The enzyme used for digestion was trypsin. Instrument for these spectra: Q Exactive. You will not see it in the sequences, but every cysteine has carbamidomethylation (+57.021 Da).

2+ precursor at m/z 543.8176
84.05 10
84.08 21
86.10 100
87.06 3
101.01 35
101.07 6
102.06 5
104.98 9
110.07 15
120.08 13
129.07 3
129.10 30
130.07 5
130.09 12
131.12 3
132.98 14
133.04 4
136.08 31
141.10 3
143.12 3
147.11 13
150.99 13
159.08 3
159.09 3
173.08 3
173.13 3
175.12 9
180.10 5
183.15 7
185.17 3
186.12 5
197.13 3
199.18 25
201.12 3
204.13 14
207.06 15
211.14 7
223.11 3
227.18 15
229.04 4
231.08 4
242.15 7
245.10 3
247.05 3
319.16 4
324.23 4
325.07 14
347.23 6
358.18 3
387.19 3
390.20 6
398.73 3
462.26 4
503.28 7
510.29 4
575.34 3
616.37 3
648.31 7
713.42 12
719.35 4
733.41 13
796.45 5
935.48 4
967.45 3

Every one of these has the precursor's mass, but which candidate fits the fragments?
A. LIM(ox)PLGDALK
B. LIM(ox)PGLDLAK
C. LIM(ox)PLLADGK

It is C, LIM(ox)PLLADGK.

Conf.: near certain
Labelled peaks: Imm-L/I 86.10; y1-H2O 129.10; a2 199.18; Imm-K-NH3 84.08; b2 227.18; y2 204.13; y1 147.11; y7 713.42; y1-NH3 130.09; y5 503.28; y4 390.20; y8-CH4SO 796.45; y2-H2O 186.12; internal PLLAD 510.29; y3 319.16; internal PLL 324.23; y6 616.37; internal IM(ox)P 358.18